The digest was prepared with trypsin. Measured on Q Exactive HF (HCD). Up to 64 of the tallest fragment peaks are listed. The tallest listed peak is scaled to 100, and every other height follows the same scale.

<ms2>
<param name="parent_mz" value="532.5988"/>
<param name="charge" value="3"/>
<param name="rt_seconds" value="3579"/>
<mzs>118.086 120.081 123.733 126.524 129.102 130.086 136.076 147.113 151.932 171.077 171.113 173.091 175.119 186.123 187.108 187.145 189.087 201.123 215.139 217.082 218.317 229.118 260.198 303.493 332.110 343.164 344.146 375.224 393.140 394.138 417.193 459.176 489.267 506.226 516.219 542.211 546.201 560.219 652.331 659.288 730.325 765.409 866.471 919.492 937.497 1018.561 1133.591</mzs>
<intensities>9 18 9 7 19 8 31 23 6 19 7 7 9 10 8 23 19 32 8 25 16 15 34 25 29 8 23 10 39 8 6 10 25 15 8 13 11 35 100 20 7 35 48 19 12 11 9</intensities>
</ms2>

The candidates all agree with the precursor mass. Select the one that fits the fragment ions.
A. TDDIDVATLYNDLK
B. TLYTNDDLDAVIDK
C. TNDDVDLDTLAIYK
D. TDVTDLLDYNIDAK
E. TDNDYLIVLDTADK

A fits best. The counts of b and y ions that match are 13 for A, 3 for B, 1 for C, 3 for D and 2 for E.

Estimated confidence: very high, 99%
What each peak is:
y1-H2O: 129.102
y1-NH3: 130.086
immonium Y: 136.076
y1: 147.113
VA internal: 171.113
AT internal: 173.091
TL-CO internal: 187.145
a2: 189.087
DI-CO internal: 201.123
TL internal: 215.139
b2: 217.082
DI internal: 229.118
y2: 260.198
b3: 332.110
NDL internal: 343.164
DDI internal: 344.146
y3: 375.224
YND internal: 393.140
DDID internal: 459.176
y4: 489.267
LYND internal: 506.226
b5-H2O: 542.211
b5: 560.219
y5: 652.331
b6: 659.288
b7: 730.325
y6: 765.409
y7: 866.471
y8-H2O: 919.492
y8: 937.497
y9-H2O: 1018.561
y10-H2O: 1133.591